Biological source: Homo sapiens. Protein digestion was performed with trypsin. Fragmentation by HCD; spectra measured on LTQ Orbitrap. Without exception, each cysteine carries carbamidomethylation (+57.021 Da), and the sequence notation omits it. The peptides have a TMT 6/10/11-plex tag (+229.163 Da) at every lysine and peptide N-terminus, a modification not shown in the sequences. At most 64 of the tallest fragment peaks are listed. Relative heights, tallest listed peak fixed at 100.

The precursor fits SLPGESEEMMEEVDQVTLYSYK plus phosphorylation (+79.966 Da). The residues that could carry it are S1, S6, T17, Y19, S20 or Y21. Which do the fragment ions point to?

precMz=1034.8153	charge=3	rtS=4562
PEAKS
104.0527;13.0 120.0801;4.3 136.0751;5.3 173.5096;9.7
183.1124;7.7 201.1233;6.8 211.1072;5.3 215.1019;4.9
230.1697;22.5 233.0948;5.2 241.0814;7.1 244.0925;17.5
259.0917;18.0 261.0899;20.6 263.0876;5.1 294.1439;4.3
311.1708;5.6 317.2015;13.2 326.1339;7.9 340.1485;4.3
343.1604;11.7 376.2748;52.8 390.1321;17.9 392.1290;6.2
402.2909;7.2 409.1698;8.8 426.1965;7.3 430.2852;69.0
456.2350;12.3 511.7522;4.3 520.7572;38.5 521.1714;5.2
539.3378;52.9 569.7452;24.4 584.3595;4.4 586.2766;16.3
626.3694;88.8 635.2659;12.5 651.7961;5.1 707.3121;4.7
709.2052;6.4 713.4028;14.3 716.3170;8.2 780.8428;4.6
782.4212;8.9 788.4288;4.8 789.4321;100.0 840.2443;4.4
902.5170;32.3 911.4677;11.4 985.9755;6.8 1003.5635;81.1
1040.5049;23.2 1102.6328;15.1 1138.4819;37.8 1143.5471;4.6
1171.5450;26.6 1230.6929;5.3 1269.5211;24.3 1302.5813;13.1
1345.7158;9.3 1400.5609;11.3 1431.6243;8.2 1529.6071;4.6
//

Modification site S6, peptide SLPGES(+79.97)EEMMEEVDQVTLYSYK. Supporting ion data: b1 at 317.2015, b2 at 430.2852 and b5 at 713.4028. Fit: S6, not S1. Agreement with y6 at 1003.5635, b8 at 1138.4819 and b9 at 1269.5211 is found for S6 but not for T17. On the basis of y4 at 789.4321, y6 at 1003.5635 and b8 at 1138.4819, the site that fits is S6, not Y19.

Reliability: 0.99
Labelled peaks:
| m/z | ion |
|---|---|
| 104.0527 | M immonium |
| 136.0751 | Y immonium |
| 183.1124 | int VT-H2O |
| 201.1233 | int VT |
| 215.1019 | int VD |
| 230.1697 | tag ion |
| 233.0948 | int EM-CO |
| 241.0814 | int EE-H2O |
| 244.0925 | int DQ |
| 259.0917 | int EE |
| 261.0899 | int EM |
| 263.0876 | int MM |
| 317.2015 | b1 |
| 343.1604 | int VDQ |
| 376.2748 | y1 |
| 390.1321 | int EEM |
| 392.1290 | int EMM |
| 402.2909 | a2 |
| 430.2852 | b2 |
| 521.1714 | int EEMM |
| 539.3378 | y2 |
| 584.3595 | b4 |
| 626.3694 | y3 |
| 709.2052 | int PGES(+79.97)EE |
| 713.4028 | b5 |
| 782.4212 | b6-H3PO4 |
| 789.4321 | y4 |
| 902.5170 | y5 |
| 911.4677 | b7-H3PO4 |
| 1003.5635 | y6 |
| 1040.5049 | b8-H3PO4 |
| 1102.6328 | y7 |
| 1138.4819 | b8 |
| 1171.5450 | b9-H3PO4 |
| 1230.6929 | y8 |
| 1269.5211 | b9 |
| 1302.5813 | b10-H3PO4 |
| 1345.7158 | y9 |
| 1400.5609 | b10 |
| 1431.6243 | b11-H3PO4 |
| 1529.6071 | b11 |